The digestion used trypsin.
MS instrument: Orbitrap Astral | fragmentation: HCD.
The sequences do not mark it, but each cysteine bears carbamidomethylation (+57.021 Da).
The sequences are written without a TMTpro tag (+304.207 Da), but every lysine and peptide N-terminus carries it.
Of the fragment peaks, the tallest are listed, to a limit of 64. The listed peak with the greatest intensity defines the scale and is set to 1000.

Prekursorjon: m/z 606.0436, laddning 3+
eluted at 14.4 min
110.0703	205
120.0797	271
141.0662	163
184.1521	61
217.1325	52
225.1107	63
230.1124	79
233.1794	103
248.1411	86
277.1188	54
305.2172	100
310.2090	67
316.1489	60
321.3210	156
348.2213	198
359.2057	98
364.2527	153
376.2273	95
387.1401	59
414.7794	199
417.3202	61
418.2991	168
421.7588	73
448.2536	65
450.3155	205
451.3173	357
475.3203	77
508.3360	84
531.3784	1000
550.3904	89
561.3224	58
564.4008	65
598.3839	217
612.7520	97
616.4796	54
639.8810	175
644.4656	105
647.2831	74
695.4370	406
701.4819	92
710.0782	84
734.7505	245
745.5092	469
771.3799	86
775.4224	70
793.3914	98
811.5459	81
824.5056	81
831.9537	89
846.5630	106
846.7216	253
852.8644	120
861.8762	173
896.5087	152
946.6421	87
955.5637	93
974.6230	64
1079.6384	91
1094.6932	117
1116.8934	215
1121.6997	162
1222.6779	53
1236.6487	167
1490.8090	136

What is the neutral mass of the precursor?
1815.109 Da = 3 × (m/z − 1.00728).

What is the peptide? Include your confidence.
1. LLLTTQFPFK - confident, 99%

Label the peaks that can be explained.
120.0797 -> imm. F | 348.2213 -> y3++ | 418.2991 -> b1 | 421.7588 -> y4++ | 451.3173 -> y1 | 531.3784 -> b2 | 598.3839 -> y2 | 616.4796 -> a3 | 644.4656 -> b3 | 695.4370 -> y3 | 745.5092 -> b4 | 846.5630 -> b5 | 974.6230 -> b6 | 1121.6997 -> b7

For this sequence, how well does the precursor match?
theoretical_mz=606.0458; error=-3.6 ppm.